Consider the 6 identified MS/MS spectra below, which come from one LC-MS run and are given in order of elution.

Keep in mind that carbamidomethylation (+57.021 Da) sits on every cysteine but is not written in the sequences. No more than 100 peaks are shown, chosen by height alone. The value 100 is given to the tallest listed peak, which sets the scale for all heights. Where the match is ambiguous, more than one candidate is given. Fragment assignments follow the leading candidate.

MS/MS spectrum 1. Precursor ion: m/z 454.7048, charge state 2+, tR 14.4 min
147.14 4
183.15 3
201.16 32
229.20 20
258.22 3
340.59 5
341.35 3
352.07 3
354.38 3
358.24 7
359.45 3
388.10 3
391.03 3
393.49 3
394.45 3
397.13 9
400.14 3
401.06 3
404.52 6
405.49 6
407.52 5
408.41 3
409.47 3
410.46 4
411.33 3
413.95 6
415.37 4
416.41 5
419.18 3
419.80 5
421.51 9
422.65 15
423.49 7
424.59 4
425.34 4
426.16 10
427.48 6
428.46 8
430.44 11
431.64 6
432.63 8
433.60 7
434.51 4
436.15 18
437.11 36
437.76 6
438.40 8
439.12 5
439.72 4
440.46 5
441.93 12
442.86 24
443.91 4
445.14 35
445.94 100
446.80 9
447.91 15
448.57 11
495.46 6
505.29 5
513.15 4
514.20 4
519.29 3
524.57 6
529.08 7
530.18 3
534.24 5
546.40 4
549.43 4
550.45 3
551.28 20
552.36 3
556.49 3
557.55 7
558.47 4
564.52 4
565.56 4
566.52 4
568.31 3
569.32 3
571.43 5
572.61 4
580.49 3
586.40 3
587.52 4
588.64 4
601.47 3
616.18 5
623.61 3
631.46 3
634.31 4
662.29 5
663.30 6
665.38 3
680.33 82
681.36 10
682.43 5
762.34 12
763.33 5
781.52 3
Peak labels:
445.94: precursor-H2O++
680.33: y5+
201.16: a2+
229.20: b2+
551.28: y4+
762.34: b6+
681.36: y5+ isotope
397.13: y6++
358.24: b3+
505.29: b4+
763.33: b6+ isotope
147.14: y1+
634.31: b5+
552.36: y4+ isotope
Assignment: DLEM[+15.9949]EQK, 0.98
Calculated monoisotopic mass: 907.3957 Da | Precursor mass error: -0.7 ppm

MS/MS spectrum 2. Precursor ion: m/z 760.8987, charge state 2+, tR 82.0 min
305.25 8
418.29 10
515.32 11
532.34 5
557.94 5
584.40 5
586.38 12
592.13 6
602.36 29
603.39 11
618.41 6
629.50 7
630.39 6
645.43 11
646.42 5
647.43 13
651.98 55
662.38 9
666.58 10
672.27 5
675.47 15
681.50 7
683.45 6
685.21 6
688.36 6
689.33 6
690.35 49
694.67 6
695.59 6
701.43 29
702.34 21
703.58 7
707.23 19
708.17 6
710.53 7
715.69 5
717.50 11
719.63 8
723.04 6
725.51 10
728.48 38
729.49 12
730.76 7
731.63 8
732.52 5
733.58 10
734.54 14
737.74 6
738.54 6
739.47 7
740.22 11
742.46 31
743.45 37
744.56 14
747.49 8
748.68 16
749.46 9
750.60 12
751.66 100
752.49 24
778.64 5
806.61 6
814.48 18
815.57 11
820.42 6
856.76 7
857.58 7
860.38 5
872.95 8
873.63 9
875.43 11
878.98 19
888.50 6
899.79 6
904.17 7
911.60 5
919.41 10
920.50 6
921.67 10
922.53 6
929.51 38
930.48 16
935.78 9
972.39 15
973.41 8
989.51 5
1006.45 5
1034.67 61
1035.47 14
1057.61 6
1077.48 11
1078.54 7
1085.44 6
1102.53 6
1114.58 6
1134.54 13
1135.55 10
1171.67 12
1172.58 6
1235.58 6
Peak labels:
751.66: precursor-H2O++
651.98: y13++
929.51: y9+
701.43: y7+
602.36: y6+
707.23: b7+
814.48: y8+
930.48: y9+ isotope
586.38: y12++
1171.67: y12+
815.57: y8+ isotope
603.39: y6+ isotope
515.32: y5+
717.50: y14++
919.41: b9+
1172.58: y12+ isotope
689.33: b7-H2O+
1057.61: y10+
708.17: b7+ isotope
683.45: y7-H2O+
820.42: b8+
920.50: b9+ isotope
1114.58: y11+
1006.45: b10+
584.40: y6-H2O+
911.60: y9-H2O+
989.51: b10-NH3+
Assignment: SMMGGKDLVSGLAVR, 0.99
Calculated monoisotopic mass: 1519.7851 Da | Precursor mass error: -1.5 ppm

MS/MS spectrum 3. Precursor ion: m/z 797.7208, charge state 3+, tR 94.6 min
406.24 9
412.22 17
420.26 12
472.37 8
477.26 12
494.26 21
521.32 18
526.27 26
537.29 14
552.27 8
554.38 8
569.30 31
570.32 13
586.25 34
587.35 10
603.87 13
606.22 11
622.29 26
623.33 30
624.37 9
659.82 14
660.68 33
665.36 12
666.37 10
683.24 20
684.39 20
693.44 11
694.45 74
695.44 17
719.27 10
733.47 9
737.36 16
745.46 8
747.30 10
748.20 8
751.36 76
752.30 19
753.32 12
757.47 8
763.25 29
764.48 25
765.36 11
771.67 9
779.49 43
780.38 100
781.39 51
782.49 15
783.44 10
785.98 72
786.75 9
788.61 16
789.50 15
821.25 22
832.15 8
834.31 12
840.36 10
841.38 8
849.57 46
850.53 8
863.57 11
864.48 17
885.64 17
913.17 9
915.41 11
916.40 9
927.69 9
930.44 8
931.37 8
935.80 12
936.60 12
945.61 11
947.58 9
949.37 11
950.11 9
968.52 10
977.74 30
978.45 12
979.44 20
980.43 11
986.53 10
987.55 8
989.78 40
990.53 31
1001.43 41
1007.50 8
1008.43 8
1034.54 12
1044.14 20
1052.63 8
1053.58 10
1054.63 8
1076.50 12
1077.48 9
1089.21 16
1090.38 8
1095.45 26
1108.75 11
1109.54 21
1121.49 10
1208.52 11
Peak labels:
751.36: y6+
694.45: b7+
849.57: y15++
622.29: y5+
494.26: b5+
979.44: y8+
752.30: y6+ isotope
521.32: y4+
864.48: y7+
695.44: b7+ isotope
885.64: b17++
420.26: y3+
980.43: y8+ isotope
949.37: y17++
986.53: b19++
1121.49: b12+
757.47: y13++
1007.50: b10+
Assignment: VPPSITVSPEGGYQDIETTNMR, 0.99
Calculated monoisotopic mass: 2390.1424 Da | Precursor mass error: -0.8 ppm

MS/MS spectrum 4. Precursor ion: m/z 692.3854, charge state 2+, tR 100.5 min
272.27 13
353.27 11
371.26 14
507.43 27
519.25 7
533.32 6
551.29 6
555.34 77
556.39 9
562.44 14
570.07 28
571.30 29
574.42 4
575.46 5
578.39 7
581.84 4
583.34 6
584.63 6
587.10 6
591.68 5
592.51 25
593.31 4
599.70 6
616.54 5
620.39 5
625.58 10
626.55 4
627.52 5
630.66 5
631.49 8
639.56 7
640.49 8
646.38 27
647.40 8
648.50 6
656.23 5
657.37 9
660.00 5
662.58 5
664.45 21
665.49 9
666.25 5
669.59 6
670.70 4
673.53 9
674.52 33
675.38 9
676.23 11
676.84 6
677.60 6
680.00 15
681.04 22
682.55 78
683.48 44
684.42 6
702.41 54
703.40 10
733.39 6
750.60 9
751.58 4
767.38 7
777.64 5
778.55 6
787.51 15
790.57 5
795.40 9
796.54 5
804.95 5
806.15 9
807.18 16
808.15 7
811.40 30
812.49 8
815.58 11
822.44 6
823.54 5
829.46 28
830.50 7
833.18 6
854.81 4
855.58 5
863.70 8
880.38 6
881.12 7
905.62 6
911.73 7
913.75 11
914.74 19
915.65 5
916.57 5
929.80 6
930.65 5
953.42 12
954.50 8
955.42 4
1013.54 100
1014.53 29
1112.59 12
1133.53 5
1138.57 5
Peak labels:
1013.54: y9+ or b9+
682.55: b6+
555.34: y5+
702.41: y6+
811.40: b7-H2O+
571.30: y10++
829.46: b7+
507.43: y9++
664.45: b6-H2O+
371.26: y3+ or b3+
272.27: y2+
1112.59: b10+
353.27: y3-H2O+ or b3-H2O+
815.58: y7+
703.40: y6+ isotope
665.49: b6-H2O+ isotope
556.39: y5+ isotope
812.49: b7-H2O+ isotope
830.50: b7+ isotope
551.29: b5-H2O+
Assignment: ELQPTLFPSVPR, 0.99
Calculated monoisotopic mass: 1382.7558 Da | Precursor mass error: +0.3 ppm

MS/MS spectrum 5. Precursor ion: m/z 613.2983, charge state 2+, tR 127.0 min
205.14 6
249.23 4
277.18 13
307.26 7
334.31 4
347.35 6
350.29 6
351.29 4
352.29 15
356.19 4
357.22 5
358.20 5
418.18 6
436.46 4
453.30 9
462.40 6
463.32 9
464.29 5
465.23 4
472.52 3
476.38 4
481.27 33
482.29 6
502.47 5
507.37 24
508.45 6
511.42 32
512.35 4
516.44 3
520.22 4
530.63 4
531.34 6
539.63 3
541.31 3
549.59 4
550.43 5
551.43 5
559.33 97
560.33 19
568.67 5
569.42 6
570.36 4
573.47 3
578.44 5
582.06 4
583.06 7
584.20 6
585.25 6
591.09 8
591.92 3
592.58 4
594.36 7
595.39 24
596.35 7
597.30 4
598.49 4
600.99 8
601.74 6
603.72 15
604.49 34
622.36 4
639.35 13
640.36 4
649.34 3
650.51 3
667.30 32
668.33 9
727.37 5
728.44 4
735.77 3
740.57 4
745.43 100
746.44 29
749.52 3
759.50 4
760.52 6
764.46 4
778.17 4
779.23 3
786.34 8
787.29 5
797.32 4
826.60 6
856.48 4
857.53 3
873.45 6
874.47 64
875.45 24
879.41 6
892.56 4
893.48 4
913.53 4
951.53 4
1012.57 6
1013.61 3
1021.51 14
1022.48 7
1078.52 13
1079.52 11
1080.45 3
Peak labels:
745.43: y6+
559.33: y5+
874.47: y7+
604.49: precursor-H2O++
481.27: b4+
511.42: y8++
667.30: b5+
746.44: y6+ isotope
875.45: y7+ isotope
560.33: y5+ isotope
352.29: b3+
1021.51: y8+
639.35: a5+
1078.52: y9+
1079.52: b9+
463.32: b4-H2O+
668.33: b5+ isotope
453.30: a4+
1022.48: y8+ isotope
347.35: y3+
205.14: b2+
462.40: y4+
879.41: b7+
482.29: b4+ isotope
727.37: y6-H2O+
856.48: y7-H2O+
764.46: b6+
541.31: y5-H2O+
1080.45: b9+ isotope
649.34: b5-H2O+
Assignment: FGFEWPDSLK, 0.99
Calculated monoisotopic mass: 1224.5815 Da | Precursor mass error: +0.4 ppm

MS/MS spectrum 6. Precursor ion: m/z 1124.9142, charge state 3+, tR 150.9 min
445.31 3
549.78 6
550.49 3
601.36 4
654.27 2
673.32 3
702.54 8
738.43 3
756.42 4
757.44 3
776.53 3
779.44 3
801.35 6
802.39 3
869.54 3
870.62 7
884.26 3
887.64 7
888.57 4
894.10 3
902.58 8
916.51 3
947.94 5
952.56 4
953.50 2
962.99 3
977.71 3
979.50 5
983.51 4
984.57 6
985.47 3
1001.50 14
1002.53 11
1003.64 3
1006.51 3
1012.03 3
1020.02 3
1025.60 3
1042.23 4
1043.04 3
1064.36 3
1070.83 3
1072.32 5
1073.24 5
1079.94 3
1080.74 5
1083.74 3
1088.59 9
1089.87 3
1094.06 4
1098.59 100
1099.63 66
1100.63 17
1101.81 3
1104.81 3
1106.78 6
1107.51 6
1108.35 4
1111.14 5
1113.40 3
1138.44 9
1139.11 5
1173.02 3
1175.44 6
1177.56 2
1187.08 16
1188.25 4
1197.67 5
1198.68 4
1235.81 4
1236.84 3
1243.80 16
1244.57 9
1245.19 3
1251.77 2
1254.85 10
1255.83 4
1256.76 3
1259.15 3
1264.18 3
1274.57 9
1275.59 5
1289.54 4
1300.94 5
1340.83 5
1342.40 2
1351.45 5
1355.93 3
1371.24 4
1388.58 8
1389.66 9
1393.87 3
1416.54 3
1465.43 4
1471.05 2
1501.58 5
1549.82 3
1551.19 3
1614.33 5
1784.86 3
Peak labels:
1098.59: y11+ or b10+
1243.80: y24++
1001.50: b9+ or y10+
1254.85: y13+
1088.59: y21++ or b20++
1138.44: y22++ or b21++
902.58: y9+
702.54: y7+
887.64: b8+
801.35: y8+
1255.83: y13+ isotope
888.57: b8+ isotope
756.42: b7-H2O+
601.36: y6+
445.31: y4+
673.32: b6+
802.39: y8+ isotope
Assignment: ISLEVMTLNPVCESVETSEGVPVTVTGVAQVK, 0.90
Calculated monoisotopic mass: 3371.7204 Da | Precursor mass error: +0.1 ppm

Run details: The origin of the sample is Magallana gigas. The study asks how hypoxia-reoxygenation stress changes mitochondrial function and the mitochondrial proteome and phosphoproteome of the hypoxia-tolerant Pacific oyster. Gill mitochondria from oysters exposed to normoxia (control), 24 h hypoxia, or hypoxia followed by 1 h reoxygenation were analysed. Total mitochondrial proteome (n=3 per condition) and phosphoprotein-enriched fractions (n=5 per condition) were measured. Recorded for this sample: material: gill mitochondria; extract: phosphoprotein-enriched mitochondrial proteins. The peptides result from digestion with trypsin. These are CID spectra. Fragment tolerance: 0.5 m/z.